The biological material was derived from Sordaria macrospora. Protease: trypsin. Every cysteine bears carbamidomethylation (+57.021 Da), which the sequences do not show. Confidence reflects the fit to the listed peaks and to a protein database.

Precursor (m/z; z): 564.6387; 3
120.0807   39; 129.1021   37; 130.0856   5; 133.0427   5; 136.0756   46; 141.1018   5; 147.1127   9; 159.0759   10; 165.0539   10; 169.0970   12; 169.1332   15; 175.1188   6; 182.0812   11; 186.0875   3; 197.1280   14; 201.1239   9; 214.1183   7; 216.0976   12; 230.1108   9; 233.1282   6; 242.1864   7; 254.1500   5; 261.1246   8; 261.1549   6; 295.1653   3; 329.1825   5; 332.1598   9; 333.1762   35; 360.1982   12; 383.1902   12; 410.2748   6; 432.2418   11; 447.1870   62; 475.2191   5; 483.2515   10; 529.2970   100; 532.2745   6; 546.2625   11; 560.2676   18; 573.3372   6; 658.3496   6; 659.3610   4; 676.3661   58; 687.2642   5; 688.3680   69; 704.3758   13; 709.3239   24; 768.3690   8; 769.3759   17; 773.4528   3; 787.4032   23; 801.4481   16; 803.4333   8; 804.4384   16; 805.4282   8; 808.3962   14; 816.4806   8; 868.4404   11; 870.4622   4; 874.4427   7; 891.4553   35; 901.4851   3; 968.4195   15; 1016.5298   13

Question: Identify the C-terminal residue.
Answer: The residue is lysine (K).

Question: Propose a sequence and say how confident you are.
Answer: KLPAYDISQFPVGEK (confidence 0.99)

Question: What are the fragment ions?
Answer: 147.1127 y1 +K; 333.1762 y3 +GE; 432.2418 y4 +V; 529.2970 y5 +P; 676.3661 y6 +F; 891.4553 y8 +SQ; 242.1864 b2 +KL; 410.2748 b4 +PA; 573.3372 b5 +Y; 688.3680 b6 +D; 801.4481 b7 +I; 1016.5298 b9 +SQ; 129.1021 y1-H2O; 130.0856 y1-NH3; 658.3496 y6-H2O; 787.4032 y7-NH3; 197.1280 b4-NH3^2; 870.4622 b8-H2O; 773.4528 a7; 141.1018 int. PA-CO; 169.0970 int. PA; 201.1239 int. IS; 216.0976 int. SQ; 254.1500 int. PVG; 332.1598 int. PAY; 383.1902 int. PVGE; 447.1870 int. PAYD; 560.2676 int. PAYDI; 120.0807 imm(F); 136.0756 imm(Y)
Another precursor seems to contribute: SAAVVANICVYADQGR (3+, m/z 565.28): 159.0759 b2; 175.1188 y1; 230.1108 b3; 329.1825 b4; 360.1982 y3; 546.2625 y5; 709.3239 y6; 808.3962 y7; 968.4195 y8